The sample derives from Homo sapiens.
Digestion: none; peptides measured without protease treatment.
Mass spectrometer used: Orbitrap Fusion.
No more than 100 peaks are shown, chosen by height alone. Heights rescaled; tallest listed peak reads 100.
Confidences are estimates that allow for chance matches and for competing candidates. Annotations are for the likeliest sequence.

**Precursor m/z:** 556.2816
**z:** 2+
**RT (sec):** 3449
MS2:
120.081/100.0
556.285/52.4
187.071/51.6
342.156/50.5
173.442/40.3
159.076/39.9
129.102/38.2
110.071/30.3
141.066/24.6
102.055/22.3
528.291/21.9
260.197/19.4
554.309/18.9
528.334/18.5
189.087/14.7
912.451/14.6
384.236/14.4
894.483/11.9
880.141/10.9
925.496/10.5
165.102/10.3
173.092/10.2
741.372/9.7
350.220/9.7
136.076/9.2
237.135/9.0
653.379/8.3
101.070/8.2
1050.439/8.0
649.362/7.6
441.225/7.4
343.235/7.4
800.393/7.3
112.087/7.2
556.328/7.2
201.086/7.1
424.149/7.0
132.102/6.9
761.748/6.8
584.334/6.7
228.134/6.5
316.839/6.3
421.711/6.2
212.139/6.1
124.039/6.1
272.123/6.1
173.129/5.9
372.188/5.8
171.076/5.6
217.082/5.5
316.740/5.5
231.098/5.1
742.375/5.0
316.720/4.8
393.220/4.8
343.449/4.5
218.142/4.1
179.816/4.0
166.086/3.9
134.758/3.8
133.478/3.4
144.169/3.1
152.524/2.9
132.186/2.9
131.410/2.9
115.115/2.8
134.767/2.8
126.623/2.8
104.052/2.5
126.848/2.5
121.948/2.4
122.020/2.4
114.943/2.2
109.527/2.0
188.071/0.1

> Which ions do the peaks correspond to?
y2+ (342.156); y3+ (441.225); y4+ (554.309); y5+ (653.379); y8+ (925.496); b2+ (187.071); a2+ (159.076); prec++ (556.285); int LVH (350.220); int GSQV (372.188); imm. Q (101.070); imm. E (102.055); imm. H (110.071)

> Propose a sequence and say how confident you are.
- GEGSQVLVHW (secure)

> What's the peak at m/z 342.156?
m/z 342.156 is due to y2+, that is, the last 2 residues (HW), charge 1+.